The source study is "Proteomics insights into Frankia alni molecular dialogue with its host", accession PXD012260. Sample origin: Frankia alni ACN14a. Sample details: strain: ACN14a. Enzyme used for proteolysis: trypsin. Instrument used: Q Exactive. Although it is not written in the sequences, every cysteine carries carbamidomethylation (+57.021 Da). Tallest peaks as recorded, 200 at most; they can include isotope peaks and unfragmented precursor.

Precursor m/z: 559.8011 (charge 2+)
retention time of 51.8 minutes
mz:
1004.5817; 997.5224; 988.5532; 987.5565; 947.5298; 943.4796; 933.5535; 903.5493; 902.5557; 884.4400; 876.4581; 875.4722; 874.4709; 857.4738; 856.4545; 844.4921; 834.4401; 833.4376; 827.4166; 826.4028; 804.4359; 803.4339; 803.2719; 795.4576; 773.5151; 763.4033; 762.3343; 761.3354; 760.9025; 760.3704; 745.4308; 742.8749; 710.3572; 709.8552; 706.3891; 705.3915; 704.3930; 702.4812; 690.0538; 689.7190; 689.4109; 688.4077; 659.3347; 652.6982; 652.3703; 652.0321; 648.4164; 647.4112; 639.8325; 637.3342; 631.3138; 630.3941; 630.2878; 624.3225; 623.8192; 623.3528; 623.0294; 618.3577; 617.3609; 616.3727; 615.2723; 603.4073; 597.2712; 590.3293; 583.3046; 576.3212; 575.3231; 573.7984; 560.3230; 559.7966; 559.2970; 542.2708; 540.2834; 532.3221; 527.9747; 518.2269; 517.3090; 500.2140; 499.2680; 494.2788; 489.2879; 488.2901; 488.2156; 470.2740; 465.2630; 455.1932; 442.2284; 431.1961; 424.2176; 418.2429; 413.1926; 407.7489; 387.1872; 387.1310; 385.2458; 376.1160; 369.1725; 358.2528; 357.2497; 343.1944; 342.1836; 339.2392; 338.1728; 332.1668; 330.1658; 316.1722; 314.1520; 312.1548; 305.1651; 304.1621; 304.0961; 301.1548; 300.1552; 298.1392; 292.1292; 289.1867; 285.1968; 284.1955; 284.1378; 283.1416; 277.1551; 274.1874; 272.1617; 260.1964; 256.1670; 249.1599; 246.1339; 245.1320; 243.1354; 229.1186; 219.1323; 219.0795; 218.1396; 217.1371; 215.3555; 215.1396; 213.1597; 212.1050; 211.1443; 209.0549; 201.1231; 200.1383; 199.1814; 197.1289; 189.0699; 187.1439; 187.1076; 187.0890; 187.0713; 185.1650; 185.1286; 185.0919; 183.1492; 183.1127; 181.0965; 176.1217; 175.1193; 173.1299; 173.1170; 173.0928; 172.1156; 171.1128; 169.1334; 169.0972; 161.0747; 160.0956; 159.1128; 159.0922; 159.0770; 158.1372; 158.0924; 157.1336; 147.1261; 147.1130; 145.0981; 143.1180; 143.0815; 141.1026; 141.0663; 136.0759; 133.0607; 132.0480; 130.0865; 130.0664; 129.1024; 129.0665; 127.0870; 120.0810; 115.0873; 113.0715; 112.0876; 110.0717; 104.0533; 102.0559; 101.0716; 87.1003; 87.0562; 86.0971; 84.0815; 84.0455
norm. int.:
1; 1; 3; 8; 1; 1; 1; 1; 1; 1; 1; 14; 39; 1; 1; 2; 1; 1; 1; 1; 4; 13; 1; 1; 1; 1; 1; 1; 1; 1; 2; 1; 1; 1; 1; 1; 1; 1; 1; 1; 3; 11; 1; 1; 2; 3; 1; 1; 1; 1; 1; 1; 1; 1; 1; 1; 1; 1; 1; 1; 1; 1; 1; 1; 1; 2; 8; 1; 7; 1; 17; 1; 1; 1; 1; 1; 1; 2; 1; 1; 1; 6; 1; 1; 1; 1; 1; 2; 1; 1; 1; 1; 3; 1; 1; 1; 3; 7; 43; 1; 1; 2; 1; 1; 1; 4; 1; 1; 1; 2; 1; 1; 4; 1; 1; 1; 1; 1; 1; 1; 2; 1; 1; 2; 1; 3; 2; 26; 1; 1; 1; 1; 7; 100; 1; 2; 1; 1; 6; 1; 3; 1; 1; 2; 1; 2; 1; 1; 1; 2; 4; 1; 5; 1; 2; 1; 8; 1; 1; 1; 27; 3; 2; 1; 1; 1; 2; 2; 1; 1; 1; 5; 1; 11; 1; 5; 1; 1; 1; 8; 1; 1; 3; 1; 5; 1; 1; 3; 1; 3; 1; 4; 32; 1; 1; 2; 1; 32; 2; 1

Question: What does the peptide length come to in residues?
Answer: Residues: 10.

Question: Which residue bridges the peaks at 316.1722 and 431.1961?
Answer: Measured gap 115.0239 versus residue mass 115.0269: a match to aspartate (D).

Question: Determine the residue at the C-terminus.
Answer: Lysine [K].

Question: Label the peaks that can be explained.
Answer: a2 = 217.1371; y3 = 357.2497; y8 = 874.4709; imm(M) = 104.0533; imm(L/I) = 86.0971; b2 = 245.1320; y8 M+1 = 875.4722; y7 = 803.4339; y6 = 688.4077; y1 = 147.1130; y9 = 987.5565; y5 = 575.3231; y3 M+1 = 358.2528; a2 M+1 = 218.1396; internal-PI = 211.1443; y4 = 488.2901; y1-H2O = 129.1024; internal-PI-CO = 183.1492; internal-LA-CO = 157.1336; internal-LAD = 300.1552; internal-LA = 185.1286; y7 M+1 = 804.4359; b3 = 316.1722; y9 M+1 = 988.5532; internal-LS = 201.1231; y6 M+1 = 689.4109; internal-ADLS = 387.1872; y1-NH3 = 130.0865; imm(L/I) M+1 = 87.1003; imm(K-NH3) = 84.0815; b2 M+1 = 246.1339; y2 = 260.1964; y3-H2O = 339.2392; b4 = 431.1961; y5 M+1 = 576.3212; internal-MPI = 342.1836; internal-AD-CO = 159.0770; internal-AD = 187.0713; internal-DL = 229.1186; internal-LS-CO = 173.1299; internal-LA-CO M+1 = 158.1372; internal-LSM-H2O = 314.1520; internal-LS-H2O = 183.1127; y8-H2O = 856.4545; b6 = 631.3138; internal-LSM = 332.1668; y9^2 = 494.2788; internal-SM = 219.0795

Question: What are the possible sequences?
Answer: {"MLADLSMPIK": "99%"}

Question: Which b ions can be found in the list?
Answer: b2, b3, b4 and b6.

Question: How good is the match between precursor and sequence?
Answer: m/z (calc) = 559.8010; error = +0.1 ppm.

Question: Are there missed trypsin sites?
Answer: No, none.

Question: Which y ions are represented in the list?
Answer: y1, y2, y3, y4, y5, y6, y7, y8 and y9.